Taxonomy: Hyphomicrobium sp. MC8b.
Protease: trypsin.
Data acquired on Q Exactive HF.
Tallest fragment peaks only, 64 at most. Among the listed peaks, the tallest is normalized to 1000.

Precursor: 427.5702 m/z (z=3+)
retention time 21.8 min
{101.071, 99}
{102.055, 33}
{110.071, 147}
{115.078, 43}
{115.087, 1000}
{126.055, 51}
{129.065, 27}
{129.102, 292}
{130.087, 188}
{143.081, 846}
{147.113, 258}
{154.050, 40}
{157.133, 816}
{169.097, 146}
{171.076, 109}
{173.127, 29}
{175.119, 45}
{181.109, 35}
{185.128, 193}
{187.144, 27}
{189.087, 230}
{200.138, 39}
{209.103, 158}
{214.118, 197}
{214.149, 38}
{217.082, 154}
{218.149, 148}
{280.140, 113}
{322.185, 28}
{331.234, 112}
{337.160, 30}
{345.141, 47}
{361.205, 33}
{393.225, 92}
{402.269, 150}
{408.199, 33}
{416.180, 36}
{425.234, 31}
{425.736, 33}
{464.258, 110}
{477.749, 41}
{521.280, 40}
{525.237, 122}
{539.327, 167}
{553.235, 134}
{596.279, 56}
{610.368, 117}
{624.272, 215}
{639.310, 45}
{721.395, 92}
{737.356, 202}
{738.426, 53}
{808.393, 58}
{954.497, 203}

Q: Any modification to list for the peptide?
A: Modifications to report: none.

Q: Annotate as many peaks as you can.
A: 147.113: y1, 218.149: y2, 331.234: y3, 402.269: y4, 539.327: y5, 610.368: y6, 738.426: y7, 954.497: y9, 477.749: y9 2+, 143.081: b2, 214.118: b3, 129.102: y1-H2O, 130.087: y1-NH3, 200.138: y2-H2O, 721.395: y7-NH3, 361.205: y7-NH3 2+, 425.234: y8-H2O 2+, 115.087: a2, 157.133: int. AI-CO, 181.109: int. AH-CO, 185.128: int. AI, 189.087: int. SE-CO, 209.103: int. AH, 217.082: int. SE, 280.140: int. AHA, 322.185: int. HAL, 337.160: int. QAH, 345.141: int. SEQ, 393.225: int. AHAL, 408.199: int. QAHA, 416.180: int. SEQA, 101.071: immonium Q, 102.055: immonium E, 110.071: immonium H, 425.736: y8-H2O 2+ 13C

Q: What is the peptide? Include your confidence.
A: AAAISEQAHALAK
Conf.: 99%

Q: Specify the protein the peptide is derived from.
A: Glycine--tRNA ligase beta subunit (glyS, N0BAE5, Hyphomicrobium denitrificans), residues 215 to 227.